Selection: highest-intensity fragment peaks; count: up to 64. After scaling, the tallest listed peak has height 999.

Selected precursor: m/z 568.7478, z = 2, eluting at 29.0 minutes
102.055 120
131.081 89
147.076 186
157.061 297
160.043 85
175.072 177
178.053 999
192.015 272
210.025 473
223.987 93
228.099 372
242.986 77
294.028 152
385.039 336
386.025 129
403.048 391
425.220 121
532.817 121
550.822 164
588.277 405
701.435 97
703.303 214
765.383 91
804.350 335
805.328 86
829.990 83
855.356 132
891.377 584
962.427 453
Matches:
1. SSASTDYYSR | near certain, 99%
Mods: none; Chemical formula: C47H69N13O20; Theoretical neutral mass: 1135.4782 Da; Precursor error: +2.5 ppm; Precursor neutral mass: 1135.481 Da
Fragment assignments: 147.076 = a2; 157.061 = b2-H2O; 175.072 = b2; 228.099 = b3-H2O; 425.220 = y3; 588.277 = y4; 703.303 = y5; 804.350 = y6; 891.377 = y7; 962.427 = y8

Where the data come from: Peptides were generated by digestion with trypsin. Spectra were recorded on Q Exactive using HCD fragmentation.